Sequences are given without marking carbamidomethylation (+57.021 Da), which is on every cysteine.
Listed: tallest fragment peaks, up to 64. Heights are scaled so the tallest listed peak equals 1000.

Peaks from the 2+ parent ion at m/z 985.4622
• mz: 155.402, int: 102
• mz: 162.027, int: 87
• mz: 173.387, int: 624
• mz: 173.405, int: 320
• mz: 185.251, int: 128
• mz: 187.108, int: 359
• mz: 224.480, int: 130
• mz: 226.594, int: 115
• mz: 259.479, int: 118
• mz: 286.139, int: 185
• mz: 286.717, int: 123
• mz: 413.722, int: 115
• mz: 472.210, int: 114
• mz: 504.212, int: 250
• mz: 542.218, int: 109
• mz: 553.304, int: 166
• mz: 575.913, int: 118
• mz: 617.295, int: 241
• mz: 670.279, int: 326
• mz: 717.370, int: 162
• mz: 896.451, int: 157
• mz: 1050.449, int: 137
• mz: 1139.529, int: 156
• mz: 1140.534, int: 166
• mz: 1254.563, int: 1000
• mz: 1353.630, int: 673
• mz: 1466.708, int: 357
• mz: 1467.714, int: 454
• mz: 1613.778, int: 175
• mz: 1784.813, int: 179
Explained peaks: 1254.563 = y12 | 1353.630 = y13 | 1467.714 = y14 M+1 | 187.108 = y2 | 1466.708 = y14 | 670.279 = y7 | 504.212 = b5 | 617.295 = b6 | 286.139 = b3 | 1140.534 = y11 M+1 | 896.451 = y9 | 1139.529 = y11
Best candidate: GDLAM(+15.99)LVDENLIHGSDSPA
Probability correct: 0.99
Next best: -
Modifications: oxidation on M5; Elemental formula: C82H132N22O32S; Mass error: -0.0 ppm; Bonds covered: 8 of 18; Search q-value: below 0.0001; Organism: Ferrimicrobium acidiphilum; Measured neutral mass: 1968.910 Da; Peptide ends: one end was not made by the enzyme; Residues the ladder does not order: G1-L3, A4-M5, E9-N10, H13-S17, P18-A19

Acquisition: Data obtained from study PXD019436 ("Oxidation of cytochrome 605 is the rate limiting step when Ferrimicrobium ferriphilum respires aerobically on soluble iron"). The specimen is from Ferrimicrobium acidiphilum DSM 19497. Recorded for this sample: run type: fraction series; strain: DSM 19497; material: cells; fraction: basic reverse phase fraction 08. The digesting enzyme was trypsin. Instrument used: Orbitrap Fusion. Fragmentation used: HCD.